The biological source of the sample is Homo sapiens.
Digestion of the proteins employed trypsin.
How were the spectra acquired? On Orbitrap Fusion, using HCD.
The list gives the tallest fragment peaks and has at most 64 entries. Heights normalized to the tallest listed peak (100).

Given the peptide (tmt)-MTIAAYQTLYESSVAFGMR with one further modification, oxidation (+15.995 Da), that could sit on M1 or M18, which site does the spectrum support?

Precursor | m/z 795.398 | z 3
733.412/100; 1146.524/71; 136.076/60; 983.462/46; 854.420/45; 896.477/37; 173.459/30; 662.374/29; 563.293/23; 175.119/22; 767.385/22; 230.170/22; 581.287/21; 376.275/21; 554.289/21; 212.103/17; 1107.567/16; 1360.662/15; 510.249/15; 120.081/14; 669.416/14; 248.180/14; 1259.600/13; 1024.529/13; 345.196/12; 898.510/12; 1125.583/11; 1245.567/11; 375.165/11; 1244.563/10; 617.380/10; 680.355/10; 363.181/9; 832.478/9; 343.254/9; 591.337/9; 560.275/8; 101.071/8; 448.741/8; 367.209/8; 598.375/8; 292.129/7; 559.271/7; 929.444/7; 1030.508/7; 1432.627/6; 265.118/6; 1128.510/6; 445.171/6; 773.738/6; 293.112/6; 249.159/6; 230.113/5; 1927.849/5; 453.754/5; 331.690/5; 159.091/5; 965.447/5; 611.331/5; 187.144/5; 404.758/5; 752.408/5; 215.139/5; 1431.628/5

Ion evidence (b5 at 733.412, y9 at 983.462 and y10 at 1146.524) fits M1, not M18. Modified at M1: (tmt)-M(ox)TIAAYQTLYESSVAFGMR.

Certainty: 0.99
Assignments:
Imm-Q: 101.071
Imm-F: 120.081
Imm-Y: 136.076
y1: 175.119
internal TI-CO: 187.144
internal QT-H2O: 212.103
internal TI: 215.139
internal QT: 230.113
intact tag: 230.170
internal YE-CO: 265.118
internal YQ: 292.129
internal YE: 293.112
y3: 363.181
y4: 510.249
y5: 581.287
b3: 591.337
b4-CH4SO: 598.375
b4: 662.374
b5-CH4SO: 669.416
y6: 680.355
b5: 733.412
y7: 767.385
b6-CH4SO: 832.478
y8: 854.420
b6: 896.477
y9-H2O: 965.447
y9: 983.462
b7: 1024.529
b8-H2O: 1107.567
b8: 1125.583
y10-H2O: 1128.510
y10: 1146.524
y11: 1259.600
y12: 1360.662